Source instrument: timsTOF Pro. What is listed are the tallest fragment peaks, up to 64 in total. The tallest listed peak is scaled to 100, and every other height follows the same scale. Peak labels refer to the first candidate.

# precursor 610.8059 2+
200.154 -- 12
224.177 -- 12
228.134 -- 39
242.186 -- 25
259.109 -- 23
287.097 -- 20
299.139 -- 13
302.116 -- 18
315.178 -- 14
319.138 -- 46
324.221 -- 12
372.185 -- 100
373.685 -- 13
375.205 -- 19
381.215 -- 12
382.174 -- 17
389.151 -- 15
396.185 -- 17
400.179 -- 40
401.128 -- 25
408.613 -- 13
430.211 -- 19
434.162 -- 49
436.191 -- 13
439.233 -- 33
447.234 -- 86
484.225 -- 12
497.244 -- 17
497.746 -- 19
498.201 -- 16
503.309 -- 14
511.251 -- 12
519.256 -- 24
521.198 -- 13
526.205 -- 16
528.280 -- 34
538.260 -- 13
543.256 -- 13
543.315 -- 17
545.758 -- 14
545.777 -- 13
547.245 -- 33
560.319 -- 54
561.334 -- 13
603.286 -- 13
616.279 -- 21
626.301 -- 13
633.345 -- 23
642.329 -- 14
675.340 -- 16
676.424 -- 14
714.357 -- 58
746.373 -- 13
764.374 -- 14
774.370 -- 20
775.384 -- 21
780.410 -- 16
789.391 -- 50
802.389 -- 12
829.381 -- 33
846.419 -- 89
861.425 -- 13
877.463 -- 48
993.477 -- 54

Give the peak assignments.
y7 846.419
y3 447.234
y8 993.477
y4 560.319
y6 789.391
y2 319.138
int(GDNI) 400.179
b3 228.134
b6 547.245
y7-NH3 829.381
a6 519.256
int(GDN) 287.097
b8 774.370
b4 375.205
y8++ M+1 497.746
y3-NH3 430.211
y2-NH3 302.116
y8++ 497.244

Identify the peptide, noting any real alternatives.
GGLFGDNIKWN
Estimated probability: 0.99
Also possible: n/a

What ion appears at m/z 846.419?
m/z 846.419 is labelled y7, which refers to the last 7 residues (GDNIKWN), charge 1+.

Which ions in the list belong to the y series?
y2, y3, y4, y6, y7 and y8.

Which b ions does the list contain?
b3, b4, b6 and b8.

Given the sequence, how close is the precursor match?
The calculated m/z comes out at 610.8066, for an error of -1.1 ppm.